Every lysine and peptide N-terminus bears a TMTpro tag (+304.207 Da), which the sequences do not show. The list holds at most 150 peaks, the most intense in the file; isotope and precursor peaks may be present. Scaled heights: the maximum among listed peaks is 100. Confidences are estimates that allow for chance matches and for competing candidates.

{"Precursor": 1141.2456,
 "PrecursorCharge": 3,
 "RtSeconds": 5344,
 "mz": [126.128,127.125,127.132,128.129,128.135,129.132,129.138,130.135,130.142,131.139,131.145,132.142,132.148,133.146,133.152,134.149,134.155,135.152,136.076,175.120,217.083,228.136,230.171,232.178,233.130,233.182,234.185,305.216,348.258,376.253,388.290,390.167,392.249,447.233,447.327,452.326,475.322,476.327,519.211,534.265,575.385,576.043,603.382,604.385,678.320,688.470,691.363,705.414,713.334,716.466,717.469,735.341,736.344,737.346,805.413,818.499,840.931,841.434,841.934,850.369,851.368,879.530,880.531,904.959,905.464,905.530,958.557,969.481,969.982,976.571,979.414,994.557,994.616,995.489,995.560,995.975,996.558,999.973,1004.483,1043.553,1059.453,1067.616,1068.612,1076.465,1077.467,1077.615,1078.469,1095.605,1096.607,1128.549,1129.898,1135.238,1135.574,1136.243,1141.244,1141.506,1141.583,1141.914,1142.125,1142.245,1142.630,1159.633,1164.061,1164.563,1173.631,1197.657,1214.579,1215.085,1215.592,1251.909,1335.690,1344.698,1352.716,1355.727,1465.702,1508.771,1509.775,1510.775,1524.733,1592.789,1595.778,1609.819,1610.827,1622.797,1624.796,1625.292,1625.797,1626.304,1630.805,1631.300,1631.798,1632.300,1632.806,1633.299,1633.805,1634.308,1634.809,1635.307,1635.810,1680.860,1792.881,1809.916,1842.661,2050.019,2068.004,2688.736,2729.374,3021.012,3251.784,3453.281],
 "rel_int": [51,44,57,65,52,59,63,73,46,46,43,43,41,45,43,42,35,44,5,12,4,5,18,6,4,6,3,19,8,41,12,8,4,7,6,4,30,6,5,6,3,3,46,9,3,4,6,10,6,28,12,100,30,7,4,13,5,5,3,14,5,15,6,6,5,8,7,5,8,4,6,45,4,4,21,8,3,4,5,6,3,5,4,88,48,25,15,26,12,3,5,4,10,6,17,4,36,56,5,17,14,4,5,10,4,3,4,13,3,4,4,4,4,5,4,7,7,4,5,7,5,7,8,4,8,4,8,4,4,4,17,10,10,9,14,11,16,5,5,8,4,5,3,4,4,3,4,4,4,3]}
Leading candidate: AVQLYDTPYEEQATKPEDGGSSGQSR
P(correct): 99%
Modified residues: only the fixed ones | Elemental formula: C134[13C]14H231N35[15N]4O53 | Calculated monoisotopic mass: 3420.6931 Da | Bond coverage: 21 of 25 | Source protein: SH2 domain-containing adapter protein D (Shd, O88834) | Position in protein: 134-159 | Protein's organism: Mus musculus | Order not shown by the fragments: P8-Y9, G20-S21, G23-S25
Marked peaks: 175.12 -> y1, 447.23 -> y4, 534.27 -> y5, 678.32 -> y7, 735.34 -> y8, 850.37 -> y9, 979.41 -> y10, 1076.47 -> y11, 1508.77 -> y12, 1609.82 -> y13, 805.41 -> y13²⁺, 1680.86 -> y14, 840.93 -> y14²⁺, 904.96 -> y15²⁺, 969.48 -> y16²⁺, 1164.06 -> y19²⁺, 1214.58 -> y20²⁺, 376.25 -> b1, 475.32 -> b2, 603.38 -> b3, 716.47 -> b4, 879.53 -> b5, 994.56 -> b6, 1095.61 -> b7, 1355.73 -> b9, 1173.63 -> b15²⁺, 1592.79 -> y13-NH3, 1465.70 -> y24-NH3²⁺, 1335.69 -> b18-NH3²⁺, 348.26 -> a1, 447.33 -> a2, 575.39 -> a3, 688.47 -> a4, 1067.62 -> a7, 1135.24 -> precursor-H2O³⁺, 1135.57 -> precursor-NH3³⁺, 1141.24 -> precursor³⁺, 217.08 -> internal DT, 228.14 -> internal VQ, 390.17 -> internal PYE, 519.21 -> internal PYEE, 136.08 -> imm. Y, 305.22 -> whole tag, 126.13 -> tag reporter, 127.13 -> tag reporter, 127.13 -> tag reporter, 128.13 -> tag reporter, 128.14 -> tag reporter, 129.13 -> tag reporter, 129.14 -> tag reporter, 130.14 -> tag reporter, 130.14 -> tag reporter, 131.14 -> tag reporter, 131.15 -> tag reporter, 132.14 -> tag reporter, 132.15 -> tag reporter, 133.15 -> tag reporter, 133.15 -> tag reporter, 134.15 -> tag reporter, 134.16 -> tag reporter, 135.15 -> tag reporter, 476.33 -> b2 iso1, 604.39 -> b3 iso1, 717.47 -> b4 iso1, 736.34 -> y8 iso1, 737.35 -> y8 iso2, 841.43 -> y14²⁺ iso1, 841.93 -> y14²⁺ iso2, 851.37 -> y9 iso1, 880.53 -> b5 iso1, 905.46 -> y15²⁺ iso1, 969.98 -> y16²⁺ iso1, 995.56 -> b6 iso1, 996.56 -> b6 iso2, 1068.61 -> a7 iso1, 1077.47 -> y11 iso1, 1078.47 -> y11 iso2, 1096.61 -> b7 iso1, 1141.58 -> precursor³⁺ iso1, 1141.91 -> precursor³⁺ iso2, 1142.25 -> precursor³⁺ iso3, 1164.56 -> y19²⁺ iso1, 1509.78 -> y12 iso1, 1510.78 -> y12 iso2, 1610.83 -> y13 iso1

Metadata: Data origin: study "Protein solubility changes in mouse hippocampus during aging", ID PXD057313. The sample comes from Mus musculus. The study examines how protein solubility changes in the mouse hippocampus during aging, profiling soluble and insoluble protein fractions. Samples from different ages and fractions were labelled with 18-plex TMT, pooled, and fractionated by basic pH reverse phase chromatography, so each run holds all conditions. Sample details: run type: fraction series; material: hippocampus; fraction: 34. The protease here was trypsin. Recorded with HCD fragmentation (instrument: Orbitrap Exploris 480).